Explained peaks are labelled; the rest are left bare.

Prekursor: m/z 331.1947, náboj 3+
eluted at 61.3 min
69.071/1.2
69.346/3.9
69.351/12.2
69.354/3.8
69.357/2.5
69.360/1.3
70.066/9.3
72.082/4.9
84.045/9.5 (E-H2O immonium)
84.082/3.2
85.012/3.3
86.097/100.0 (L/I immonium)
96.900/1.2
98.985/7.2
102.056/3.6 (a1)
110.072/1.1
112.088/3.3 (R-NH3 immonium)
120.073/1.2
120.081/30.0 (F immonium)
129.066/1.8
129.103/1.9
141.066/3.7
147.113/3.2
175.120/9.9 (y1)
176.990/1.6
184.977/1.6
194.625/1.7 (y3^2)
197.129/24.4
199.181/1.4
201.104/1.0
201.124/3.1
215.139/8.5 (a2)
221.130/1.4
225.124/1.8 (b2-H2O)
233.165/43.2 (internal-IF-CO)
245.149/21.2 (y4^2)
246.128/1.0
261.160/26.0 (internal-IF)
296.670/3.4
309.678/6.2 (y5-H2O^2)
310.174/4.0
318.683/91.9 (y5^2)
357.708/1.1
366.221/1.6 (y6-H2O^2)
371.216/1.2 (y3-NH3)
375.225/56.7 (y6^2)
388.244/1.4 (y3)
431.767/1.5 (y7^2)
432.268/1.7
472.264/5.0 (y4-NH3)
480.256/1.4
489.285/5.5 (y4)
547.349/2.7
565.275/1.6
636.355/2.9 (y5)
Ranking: {"ELIFTGRR": "99%"}
Modifications: none
Formula: C44H74N14O12
Calculated mass: 990.5611 Da
Error: +1.2 ppm
Intensity explained: 79%
Bond coverage: 6 of 7
Source protein: Enoyl-CoA hydratase domain-containing protein 2, mitochondrial (Echdc2, Q3TLP5)
Position in protein: 192-199

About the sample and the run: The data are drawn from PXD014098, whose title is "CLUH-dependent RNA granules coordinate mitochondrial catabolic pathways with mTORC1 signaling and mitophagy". The sample was obtained from Mus musculus. Sample details: material: primary hepatocytes; genotype: liver-specific Cluh knockout. For digestion, trypsin was used. Instrument: Q Exactive; fragmentation: HCD.